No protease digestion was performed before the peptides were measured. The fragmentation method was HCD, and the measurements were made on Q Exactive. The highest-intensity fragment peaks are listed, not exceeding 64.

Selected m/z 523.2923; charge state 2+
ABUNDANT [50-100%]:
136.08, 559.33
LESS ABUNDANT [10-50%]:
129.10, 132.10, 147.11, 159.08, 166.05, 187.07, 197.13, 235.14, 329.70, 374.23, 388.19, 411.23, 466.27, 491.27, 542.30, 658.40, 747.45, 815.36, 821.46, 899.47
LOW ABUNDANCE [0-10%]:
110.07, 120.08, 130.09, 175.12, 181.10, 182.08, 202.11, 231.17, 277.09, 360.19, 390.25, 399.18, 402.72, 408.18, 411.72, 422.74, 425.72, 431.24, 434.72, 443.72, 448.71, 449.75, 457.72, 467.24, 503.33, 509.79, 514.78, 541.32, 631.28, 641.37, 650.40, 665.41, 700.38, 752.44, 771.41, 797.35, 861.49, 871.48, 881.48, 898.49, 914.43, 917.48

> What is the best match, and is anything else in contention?
1. [-17.0265]-QIYVGRAQK - confident

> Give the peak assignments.
136.08 -> imm Y, 559.33 -> y5, 658.40 -> y6, 129.10 -> y1-H2O, 411.23 -> y7(2+), 197.13 -> a2, 388.19 -> b3, 542.30 -> y5-NH3, 147.11 -> y1, 329.70 -> y6(2+), 899.47 -> b8, 821.46 -> y7, 130.09 -> y1-NH3, 514.78 -> prec-NH3(2+), 402.72 -> y7-NH3(2+), 771.41 -> b7, 641.37 -> y6-NH3, 871.48 -> a8, 700.38 -> b6, 360.19 -> a3